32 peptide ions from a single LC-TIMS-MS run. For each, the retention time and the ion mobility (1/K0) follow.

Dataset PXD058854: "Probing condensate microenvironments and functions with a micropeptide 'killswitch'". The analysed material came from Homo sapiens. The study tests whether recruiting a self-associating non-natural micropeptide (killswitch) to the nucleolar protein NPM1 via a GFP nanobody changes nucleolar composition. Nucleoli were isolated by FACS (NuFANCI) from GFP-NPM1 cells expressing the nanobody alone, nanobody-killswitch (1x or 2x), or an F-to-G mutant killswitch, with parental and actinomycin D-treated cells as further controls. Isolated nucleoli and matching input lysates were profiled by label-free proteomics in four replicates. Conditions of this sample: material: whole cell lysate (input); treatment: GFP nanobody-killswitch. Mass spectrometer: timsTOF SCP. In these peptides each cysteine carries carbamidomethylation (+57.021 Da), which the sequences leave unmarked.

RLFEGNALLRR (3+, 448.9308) RT 27.2 min; 1/K0 = 0.757
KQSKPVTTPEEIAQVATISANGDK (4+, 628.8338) RT 33.8 min; 1/K0 = 0.938
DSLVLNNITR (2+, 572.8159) RT 33.3 min; 1/K0 = 0.887
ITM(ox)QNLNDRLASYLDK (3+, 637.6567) RT 43.3 min; 1/K0 = 0.871
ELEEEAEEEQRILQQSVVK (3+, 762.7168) RT 39.9 min; 1/K0 = 1.006
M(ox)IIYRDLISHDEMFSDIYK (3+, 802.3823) RT 44.6 min; 1/K0 = 0.943
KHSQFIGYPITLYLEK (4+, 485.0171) RT 44.1 min; 1/K0 = 0.807
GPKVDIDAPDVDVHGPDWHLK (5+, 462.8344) RT 36.9 min; 1/K0 = 0.774
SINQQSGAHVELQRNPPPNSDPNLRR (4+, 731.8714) RT 19.2 min; 1/K0 = 0.881
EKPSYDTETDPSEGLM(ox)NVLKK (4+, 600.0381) RT 37.6 min; 1/K0 = 0.886
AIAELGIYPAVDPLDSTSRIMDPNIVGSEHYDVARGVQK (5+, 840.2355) RT 51.3 min; 1/K0 = 1.065
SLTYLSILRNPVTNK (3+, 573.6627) RT 44.4 min; 1/K0 = 0.852
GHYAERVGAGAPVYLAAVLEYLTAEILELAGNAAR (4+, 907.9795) RT 65.6 min; 1/K0 = 1.199
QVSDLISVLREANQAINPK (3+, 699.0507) RT 52.9 min; 1/K0 = 1.005
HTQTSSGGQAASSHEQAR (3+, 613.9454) RT 10.2 min; 1/K0 = 0.905
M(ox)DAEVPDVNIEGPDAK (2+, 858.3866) RT 35.1 min; 1/K0 = 1.051
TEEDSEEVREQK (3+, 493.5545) RT 11.0 min; 1/K0 = 0.786
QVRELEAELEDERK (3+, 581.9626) RT 23.9 min; 1/K0 = 0.863
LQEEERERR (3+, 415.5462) RT 10.4 min; 1/K0 = 0.692
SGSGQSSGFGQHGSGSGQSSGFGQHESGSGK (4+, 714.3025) RT 13.0 min; 1/K0 = 0.978
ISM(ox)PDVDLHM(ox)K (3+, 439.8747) RT 37.0 min; 1/K0 = 0.727
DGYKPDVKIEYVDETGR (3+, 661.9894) RT 29.0 min; 1/K0 = 0.933
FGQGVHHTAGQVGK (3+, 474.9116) RT 11.4 min; 1/K0 = 0.837
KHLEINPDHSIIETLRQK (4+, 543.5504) RT 29.9 min; 1/K0 = 0.828
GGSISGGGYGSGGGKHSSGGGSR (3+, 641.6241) RT 10.9 min; 1/K0 = 0.897
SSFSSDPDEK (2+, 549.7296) RT 12.5 min; 1/K0 = 0.854
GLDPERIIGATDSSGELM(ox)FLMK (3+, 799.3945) RT 52.9 min; 1/K0 = 0.938
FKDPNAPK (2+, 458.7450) RT 11.6 min; 1/K0 = 0.785
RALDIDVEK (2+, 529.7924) RT 21.2 min; 1/K0 = 0.860
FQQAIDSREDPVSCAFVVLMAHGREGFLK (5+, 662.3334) RT 54.9 min; 1/K0 = 0.922
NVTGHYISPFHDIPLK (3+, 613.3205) RT 37.0 min; 1/K0 = 0.834
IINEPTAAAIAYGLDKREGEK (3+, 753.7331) RT 35.5 min; 1/K0 = 1.013